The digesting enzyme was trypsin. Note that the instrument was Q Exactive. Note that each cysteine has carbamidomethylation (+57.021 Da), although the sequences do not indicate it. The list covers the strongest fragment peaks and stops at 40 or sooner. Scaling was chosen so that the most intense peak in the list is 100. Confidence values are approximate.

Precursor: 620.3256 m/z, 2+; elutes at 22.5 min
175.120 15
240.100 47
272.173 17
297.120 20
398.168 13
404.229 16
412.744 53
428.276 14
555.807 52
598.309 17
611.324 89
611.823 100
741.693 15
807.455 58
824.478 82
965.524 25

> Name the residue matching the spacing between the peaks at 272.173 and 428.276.
The match is arginine (R): gap 156.103, residue mass 156.101.

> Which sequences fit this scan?
EQGTPVAERPR
Match confidence: 99%

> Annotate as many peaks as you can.
y1 (175.120), b2-H2O (240.100), y2 (272.173), b3-H2O (297.120), b4-H2O (398.168), y7-NH3++ (404.229), y7++ (412.744), y3 (428.276), y10++ (555.807), precursor-H2O++ (611.324), precursor-H2O++ isotope (611.823), y7-NH3 (807.455), y7 (824.478), y9-NH3 (965.524)

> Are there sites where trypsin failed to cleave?
It has none.

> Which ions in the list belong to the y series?
y1, y2, y3, y7 and y10.